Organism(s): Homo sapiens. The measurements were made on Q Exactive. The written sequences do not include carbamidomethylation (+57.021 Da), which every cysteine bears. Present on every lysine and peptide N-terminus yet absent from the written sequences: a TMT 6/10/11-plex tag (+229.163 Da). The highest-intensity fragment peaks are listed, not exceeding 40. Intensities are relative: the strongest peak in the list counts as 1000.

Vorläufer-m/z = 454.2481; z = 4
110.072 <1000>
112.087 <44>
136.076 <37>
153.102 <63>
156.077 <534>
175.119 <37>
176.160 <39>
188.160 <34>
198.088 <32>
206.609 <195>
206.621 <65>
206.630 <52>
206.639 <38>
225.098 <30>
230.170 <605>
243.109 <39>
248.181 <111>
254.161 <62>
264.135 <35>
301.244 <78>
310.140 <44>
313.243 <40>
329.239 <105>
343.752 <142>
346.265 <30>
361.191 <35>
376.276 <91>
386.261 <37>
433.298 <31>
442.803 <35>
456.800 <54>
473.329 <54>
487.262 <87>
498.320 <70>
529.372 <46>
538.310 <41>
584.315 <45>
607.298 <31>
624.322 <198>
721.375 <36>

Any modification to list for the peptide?
Yes. Modification(s): phosphorylation on T5.

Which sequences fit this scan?
VKPET(+79.97)PPRQSH, probability 0.99

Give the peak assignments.
y1 = 156.077 | y2 = 243.109 | y4^2 = 264.135 | y5 = 624.322 | y6 = 721.375 | y6^2 = 361.191 | b1 = 329.239 | b2^2 = 343.752 | b4^2 = 456.800 | y2-H2O = 225.098 | y5-NH3 = 607.298 | b5-H3PO4^2 = 498.320 | a1 = 301.244 | internal PR = 254.161 | immonium H = 110.072 | immonium R-NH3 = 112.087 | tag ion = 230.170

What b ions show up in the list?
b1, b2 and b4.

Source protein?
Serine/arginine repetitive matrix protein 2 (SRRM2, Q9UQ35), residues 979 to 989.